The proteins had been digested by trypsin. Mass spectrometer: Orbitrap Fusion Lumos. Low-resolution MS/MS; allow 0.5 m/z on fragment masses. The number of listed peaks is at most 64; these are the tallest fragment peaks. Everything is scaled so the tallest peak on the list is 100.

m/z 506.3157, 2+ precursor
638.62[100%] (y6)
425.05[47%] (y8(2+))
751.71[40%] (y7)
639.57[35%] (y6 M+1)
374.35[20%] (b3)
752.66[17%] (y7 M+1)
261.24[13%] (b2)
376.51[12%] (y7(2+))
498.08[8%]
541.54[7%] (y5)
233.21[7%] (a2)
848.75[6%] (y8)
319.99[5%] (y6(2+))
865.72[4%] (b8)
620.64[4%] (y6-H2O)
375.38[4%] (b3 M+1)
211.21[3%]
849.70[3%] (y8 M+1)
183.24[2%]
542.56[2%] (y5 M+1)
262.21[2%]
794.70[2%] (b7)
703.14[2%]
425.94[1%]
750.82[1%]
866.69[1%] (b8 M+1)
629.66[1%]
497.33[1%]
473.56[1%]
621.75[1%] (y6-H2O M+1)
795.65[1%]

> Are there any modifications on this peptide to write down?
No, nothing to report.

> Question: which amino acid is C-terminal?
That is lysine (K).

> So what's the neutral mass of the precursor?
Subtract 1.00728 from the m/z and multiply the result by 2: 1010.617 Da.

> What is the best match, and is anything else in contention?
YPLPPLLAK [very high, 99%]